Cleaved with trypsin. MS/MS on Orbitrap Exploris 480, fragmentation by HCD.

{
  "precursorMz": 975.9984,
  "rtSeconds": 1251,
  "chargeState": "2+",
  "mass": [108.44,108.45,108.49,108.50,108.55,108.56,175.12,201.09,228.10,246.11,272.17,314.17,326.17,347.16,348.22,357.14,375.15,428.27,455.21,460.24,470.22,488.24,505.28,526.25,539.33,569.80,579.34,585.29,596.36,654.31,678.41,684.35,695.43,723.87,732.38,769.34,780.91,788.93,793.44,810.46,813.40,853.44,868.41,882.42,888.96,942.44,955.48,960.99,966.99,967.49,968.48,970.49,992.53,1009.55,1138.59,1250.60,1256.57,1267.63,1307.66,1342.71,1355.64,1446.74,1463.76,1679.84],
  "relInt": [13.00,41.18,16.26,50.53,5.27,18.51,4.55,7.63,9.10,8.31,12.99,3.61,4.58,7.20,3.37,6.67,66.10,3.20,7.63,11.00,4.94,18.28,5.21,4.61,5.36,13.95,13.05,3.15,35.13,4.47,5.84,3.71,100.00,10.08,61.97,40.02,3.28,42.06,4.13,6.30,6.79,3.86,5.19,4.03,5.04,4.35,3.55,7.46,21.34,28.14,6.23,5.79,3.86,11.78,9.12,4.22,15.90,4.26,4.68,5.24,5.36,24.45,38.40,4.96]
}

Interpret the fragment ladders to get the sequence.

The 2+ precursor at m/z 975.9984 corresponds to a neutral mass of 1949.982 Da.

y ladder, starting at 19.018 for water plus a proton, read from the C-terminus:
y1 175.12: +156.10 = R
y2 272.17: +97.05 = P
y3 428.27: +156.10 = R
y5 596.36: +168.09 = tentatively A + P, order unknown
y6 695.43: +99.07 = V
y7 810.46: +115.03 = D
y9 1009.55: +199.09 = tentatively A + Q, order unknown
y10 1138.59: +129.04 = E
y11 1267.63: +129.04 = E
y13 1463.76: +196.13 = tentatively P + V, order unknown
Last y -> MH+ (whole peptide): 487.23 = an open gap

b ions, from the N-terminus, starting at a proton (1.007):
b? 246.11: +245.10 = tentatively M + N, order unknown
b? 375.15: +129.04 = E
b? 488.24: +113.09 = L/I
b? 585.29: +97.05 = P
b? 684.35: +99.06 = V
b? 813.40: +129.05 = E
b? 942.44: +129.04 = E
b? 1256.57: +314.13 = tentatively Q + W, order unknown
b? 1355.64: +99.07 = V

Result: {245.10}ELPVEE{199.09}DV{168.09}RPR, incomplete where a mass is shown. Mass does not tell L from I, so L stands for either.

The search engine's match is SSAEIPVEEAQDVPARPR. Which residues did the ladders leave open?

SSA weighs 245.101, for the gap of 245.10.
AQ weighs 199.096, for the gap of 199.09.
PA weighs 168.090, for the gap of 168.09.
Total: 1949.981 Da calculated, 1949.982 Da from the precursor.

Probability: 99%
Marked peaks:
y1+	175.12
int AE	201.09
b3-H2O+	228.10
b3+	246.11
y2+	272.17
int AEI	314.17
int PVE	326.17
a4+	347.16
b4-H2O+	357.14
b4+	375.15
y3+	428.27
int PVEE	455.21
a5+	460.24
b5-H2O+	470.22
b5+	488.24
y9++	505.28
int PVEEA	526.25
y10++	569.80
y5-NH3+	579.34
b6+	585.29
y5+	596.36
int PVEEAQ	654.31
y6-NH3+	678.41
b7+	684.35
y6+	695.43
y13-NH3++	723.87
y13++	732.38
y14++	788.93
y7-NH3+	793.44
y7+	810.46
b8+	813.40
y15++	853.44
y16++	888.96
b9+	942.44
prec-H2O++	966.99
prec-NH3++	967.49
y9-NH3+	992.53
y9+	1009.55
y10+	1138.59
y11-NH3+	1250.60
b12+	1256.57
y11+	1267.63
b13+	1355.64
y13-NH3+	1446.74
y13+	1463.76